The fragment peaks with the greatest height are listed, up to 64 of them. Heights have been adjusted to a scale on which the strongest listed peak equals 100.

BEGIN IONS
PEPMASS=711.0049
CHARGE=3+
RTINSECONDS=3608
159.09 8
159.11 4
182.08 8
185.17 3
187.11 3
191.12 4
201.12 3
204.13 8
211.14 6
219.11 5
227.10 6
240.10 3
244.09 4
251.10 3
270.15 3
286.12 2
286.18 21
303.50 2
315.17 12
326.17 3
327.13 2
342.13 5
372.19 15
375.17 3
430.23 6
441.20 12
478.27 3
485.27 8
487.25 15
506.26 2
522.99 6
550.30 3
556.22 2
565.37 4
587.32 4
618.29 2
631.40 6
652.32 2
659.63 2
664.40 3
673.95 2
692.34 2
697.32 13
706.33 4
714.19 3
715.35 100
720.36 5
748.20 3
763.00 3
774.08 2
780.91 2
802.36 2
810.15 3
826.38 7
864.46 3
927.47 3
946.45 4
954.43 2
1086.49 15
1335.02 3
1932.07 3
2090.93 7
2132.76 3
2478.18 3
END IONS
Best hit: FASSLVDPEVDQQPMGPEGK
Confidence in the match: 0.99
Molecular formula: C92H143N23O33S; Explained intensity: 58%; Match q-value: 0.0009; Taxon: Homo sapiens; Observed mass: 2129.993 Da; Residues the ladder does not order: F1-A2, S3-L5, V6-D7, P8-E9, D11-Q13, P17-E18, G19-K20
Marked peaks: 204.13 is y(2) | 430.23 is y(4) | 487.25 is y(5) | 618.29 is y(6) | 715.35 is y(7) | 1086.49 is y(10) | 706.33 is y(13)++ | 219.11 is b(2) | 506.26 is b(5) | 720.36 is b(7) | 946.45 is b(9) | 187.11 is y(2)-NH3 | 315.17 is y(3)-H2O | 826.38 is y(8)-NH3 | 954.43 is y(9)-NH3 | 375.17 is b(4)-H2O | 587.32 is b(6)-H2O | 191.12 is a(2) | 478.27 is a(5) | 201.12 is internal-SL | 227.10 is internal-PE | 244.09 is internal-DQ | 286.12 is internal-PMG | 326.17 is internal-PEV | 342.13 is internal-DPE | 441.20 is internal-VDPE

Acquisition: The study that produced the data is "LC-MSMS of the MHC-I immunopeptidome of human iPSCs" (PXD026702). Sample: Homo sapiens. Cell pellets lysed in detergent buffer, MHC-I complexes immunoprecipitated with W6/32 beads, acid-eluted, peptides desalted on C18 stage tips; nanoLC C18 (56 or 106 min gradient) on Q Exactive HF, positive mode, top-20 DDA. These peptides were analyzed without prior protease digestion. Data were collected on Q Exactive HF.